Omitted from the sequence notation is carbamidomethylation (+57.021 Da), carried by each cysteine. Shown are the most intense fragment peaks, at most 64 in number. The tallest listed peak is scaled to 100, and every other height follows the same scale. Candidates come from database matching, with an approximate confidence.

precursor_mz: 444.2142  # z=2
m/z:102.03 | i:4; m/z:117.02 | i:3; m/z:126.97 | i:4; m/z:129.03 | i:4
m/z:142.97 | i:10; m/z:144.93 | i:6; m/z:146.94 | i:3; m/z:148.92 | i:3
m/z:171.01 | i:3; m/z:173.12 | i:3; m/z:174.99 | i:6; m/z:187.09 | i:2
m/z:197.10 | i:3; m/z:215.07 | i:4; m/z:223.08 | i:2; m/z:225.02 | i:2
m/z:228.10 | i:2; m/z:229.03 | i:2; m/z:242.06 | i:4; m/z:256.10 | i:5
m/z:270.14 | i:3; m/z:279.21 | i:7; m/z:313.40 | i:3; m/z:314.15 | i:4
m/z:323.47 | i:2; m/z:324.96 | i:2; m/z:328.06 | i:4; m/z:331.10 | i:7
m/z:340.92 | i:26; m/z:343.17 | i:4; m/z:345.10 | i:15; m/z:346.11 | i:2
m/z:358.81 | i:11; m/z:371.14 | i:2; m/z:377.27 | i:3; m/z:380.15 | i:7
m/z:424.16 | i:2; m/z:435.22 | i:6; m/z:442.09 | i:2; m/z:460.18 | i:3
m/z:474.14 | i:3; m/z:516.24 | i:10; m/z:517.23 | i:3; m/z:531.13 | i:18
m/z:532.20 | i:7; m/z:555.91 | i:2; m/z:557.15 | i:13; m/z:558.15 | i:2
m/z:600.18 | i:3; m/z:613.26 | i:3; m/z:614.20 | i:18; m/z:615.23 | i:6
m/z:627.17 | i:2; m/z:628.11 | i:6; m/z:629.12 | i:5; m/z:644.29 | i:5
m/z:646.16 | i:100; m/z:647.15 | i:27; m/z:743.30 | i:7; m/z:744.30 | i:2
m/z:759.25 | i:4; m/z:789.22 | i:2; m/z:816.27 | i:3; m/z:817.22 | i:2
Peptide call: GSPDGDLAR
Confidence: very high
Error: -0.7 ppm | Intensity explained: 46% | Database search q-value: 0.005 | From protein: Kinesin-like protein KIF12 (KIF12, Q96FN5) | Taxon: Homo sapiens | Precursor neutral mass: 886.414 Da
Peak assignments:
a2 117.02
b2-H2O 126.97
b2 144.93
y1 174.99
b3 242.06
y4 474.14
y5 531.13
y5 iso1 532.20
a7 614.20
y6 646.16
y6 iso1 647.15
y7 743.30
y7 iso1 744.30

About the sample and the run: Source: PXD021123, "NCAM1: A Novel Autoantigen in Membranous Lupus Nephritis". Taxonomy: Homo sapiens. Conditions of this sample: material: frozen kidney biopsy tissue; extract: IgG co-immunoprecipitation (protein G beads). Protease for the digest: trypsin. Instrument: Orbitrap Fusion Lumos (fragmentation by HCD). Fragments were measured at unit resolution, so match them within 0.5 m/z.